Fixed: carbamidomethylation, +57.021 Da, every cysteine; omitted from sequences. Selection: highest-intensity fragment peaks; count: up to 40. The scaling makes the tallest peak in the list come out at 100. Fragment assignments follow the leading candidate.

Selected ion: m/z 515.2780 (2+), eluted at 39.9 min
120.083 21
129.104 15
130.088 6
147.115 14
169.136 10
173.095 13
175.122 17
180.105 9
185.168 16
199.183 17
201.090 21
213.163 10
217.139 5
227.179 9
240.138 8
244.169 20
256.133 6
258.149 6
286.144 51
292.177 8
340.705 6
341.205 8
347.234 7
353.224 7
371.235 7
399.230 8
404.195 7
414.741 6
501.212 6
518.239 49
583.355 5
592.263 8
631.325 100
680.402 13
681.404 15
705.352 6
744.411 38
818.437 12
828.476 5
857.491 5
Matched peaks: y1 +R = 175.122 | y3 +ND = 404.195 | y4 +N = 518.239 | y5 +L = 631.325 | y6 +L = 744.411 | y7 +L = 857.491 | b3 +GDL = 286.144 | b4 +L = 399.230 | y4-NH3 = 501.212 | a3 = 258.149 | a4 = 371.235 | int LL-CO = 199.183 | int LL = 227.179
Top hit: GDLLLNNDR
Assignment confidence: firm, 99%
Alternatives: none found
Modifications: none
Formula: C42H72N14O16
Calculated mass: 1028.5251 Da
Backbone bonds with an ion: 6 of 8
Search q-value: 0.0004
Source protein: asparagine synthase (glutamine-hydrolyzing) (asnB, A0A1D2LRT6)
Residues: 479-487
Species: Brochothrix thermosphacta
Neutral mass: 1028.541 Da
Residues whose order the peaks leave open: G1-D2, N7-D8

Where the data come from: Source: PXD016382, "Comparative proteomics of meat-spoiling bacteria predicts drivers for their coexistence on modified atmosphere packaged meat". The sample: material: bacterial cells; medium: meat simulation medium; time: exponential growth phase. The enzyme used for digestion was trypsin. The spectra come from Q Exactive HF-X, and fragmentation was by HCD.